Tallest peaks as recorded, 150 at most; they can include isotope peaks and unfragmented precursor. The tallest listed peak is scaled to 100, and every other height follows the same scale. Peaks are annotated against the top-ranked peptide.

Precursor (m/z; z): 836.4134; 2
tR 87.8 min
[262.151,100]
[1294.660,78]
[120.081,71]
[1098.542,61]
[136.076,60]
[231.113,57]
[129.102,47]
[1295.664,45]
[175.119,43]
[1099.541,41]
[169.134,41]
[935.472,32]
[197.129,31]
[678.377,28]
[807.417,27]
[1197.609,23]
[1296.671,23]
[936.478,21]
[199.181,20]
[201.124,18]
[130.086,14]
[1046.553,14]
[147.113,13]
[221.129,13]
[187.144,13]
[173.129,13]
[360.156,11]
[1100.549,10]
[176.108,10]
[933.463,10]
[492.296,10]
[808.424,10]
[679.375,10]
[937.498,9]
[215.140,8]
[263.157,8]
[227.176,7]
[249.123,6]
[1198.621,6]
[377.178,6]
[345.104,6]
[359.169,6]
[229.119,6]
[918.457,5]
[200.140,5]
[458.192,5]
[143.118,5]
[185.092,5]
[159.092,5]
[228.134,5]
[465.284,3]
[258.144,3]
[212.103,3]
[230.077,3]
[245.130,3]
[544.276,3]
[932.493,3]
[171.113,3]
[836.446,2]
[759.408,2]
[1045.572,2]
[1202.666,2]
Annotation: 175.119 y1 +R; 492.296 y4 +GFL; 678.377 y5 +W; 807.417 y6 +E; 935.472 y7 +Q; 1098.542 y8 +Y; 1197.609 y9 +V; 1294.660 y10 +P; 249.123 b2 +FT; 918.457 y7-NH3; 231.113 b2-H2O; 360.156 b3-H2O; 221.129 a2; 169.134 int. PV-CO; 197.129 int. PV; 120.081 F immonium; 136.076 Y immonium; 159.092 W immonium; 679.375 y5+i; 808.424 y6+i; 936.478 y7+i; 1099.541 y8+i; 1100.549 y8+2i; 1198.621 y9+i; 1295.664 y10+i; 1296.671 y10+2i
Call: FTEPVYQEWGFLR
Match probability: 99%
Monoisotopic mass: 1670.8093 Da
Intensity explained: 67%
Bond coverage: 9 of 12
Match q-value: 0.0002
Neutral mass: 1670.812 Da
Residues whose order the peaks leave open: F1-T2, G10-L12

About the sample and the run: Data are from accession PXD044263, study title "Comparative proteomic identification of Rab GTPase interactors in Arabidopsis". Derived from Arabidopsis thaliana. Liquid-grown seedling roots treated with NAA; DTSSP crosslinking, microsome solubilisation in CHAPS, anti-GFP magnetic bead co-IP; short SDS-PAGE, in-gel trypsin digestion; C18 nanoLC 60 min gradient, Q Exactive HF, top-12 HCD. Sample conditions: strain: Col-0; material: roots; treatment: naphthyl acetic acid; dose: 5 µM; time: 3 days after treatment (17 days growth); medium: 0.3x Murashige and Skoog, 1% sucrose, liquid; extract: anti-GFP co-immunoprecipitation of crosslinked microsomes. The digest was prepared with trypsin.